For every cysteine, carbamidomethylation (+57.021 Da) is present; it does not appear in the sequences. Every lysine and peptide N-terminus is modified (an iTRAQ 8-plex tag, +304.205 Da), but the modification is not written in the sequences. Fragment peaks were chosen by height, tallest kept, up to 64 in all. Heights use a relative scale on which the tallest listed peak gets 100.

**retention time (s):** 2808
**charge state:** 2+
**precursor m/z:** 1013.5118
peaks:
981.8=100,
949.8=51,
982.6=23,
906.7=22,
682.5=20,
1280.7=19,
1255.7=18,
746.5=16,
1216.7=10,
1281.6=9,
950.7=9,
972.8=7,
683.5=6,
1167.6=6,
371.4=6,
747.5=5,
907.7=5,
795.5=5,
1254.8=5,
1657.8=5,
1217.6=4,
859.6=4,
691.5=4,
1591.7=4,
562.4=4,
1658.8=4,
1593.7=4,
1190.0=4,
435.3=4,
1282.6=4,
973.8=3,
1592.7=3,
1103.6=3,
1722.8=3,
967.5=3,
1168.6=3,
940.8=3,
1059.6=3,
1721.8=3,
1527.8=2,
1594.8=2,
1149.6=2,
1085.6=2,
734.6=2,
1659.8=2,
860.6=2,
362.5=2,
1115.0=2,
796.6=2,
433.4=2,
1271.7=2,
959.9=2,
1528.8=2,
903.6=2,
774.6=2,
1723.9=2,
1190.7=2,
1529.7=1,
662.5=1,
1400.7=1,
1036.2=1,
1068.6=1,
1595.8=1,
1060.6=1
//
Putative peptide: GAEEM[Oxidation]ETVIPVDIM[Oxidation]R
Certainty: 99%
Molecular formula: C78[13C]7H144N21[15N]O30S2 | Bonds covered: 8 of 14 | Source protein: Parkinson disease protein 7 homolog (Park7, O88767) | Protein positions: 13-27 | Neutral mass: 2025.009 Da | Order not fixed by the main ion series: G1-A2, M5-E6, P10-D12, I13-R15
Fragment annotation:
435.3 → y3
562.4 → b3
691.5 → b4
746.5 → y6
747.5 → y6 isotope
859.6 → y7
860.6 → y7 isotope
967.5 → b6
1059.6 → y9
1060.6 → y9 isotope
1068.6 → b7
1149.6 → b8-H2O
1167.6 → b8
1168.6 → b8 isotope
1280.7 → b9
1281.6 → b9 isotope
1591.7 → b12
1592.7 → b12 isotope
1593.7 → y13
1594.8 → y13 isotope

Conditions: Sample source (organism): Rattus rattus. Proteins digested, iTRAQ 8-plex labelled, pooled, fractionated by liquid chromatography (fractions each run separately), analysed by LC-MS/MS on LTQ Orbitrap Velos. The sample: material: INS-1E insulinoma cells; strain: INS-1E. The digest was prepared with trypsin. Peptides were fragmented with CID and the spectra were recorded on LTQ Orbitrap Velos. Fragment tolerance: 0.5 m/z.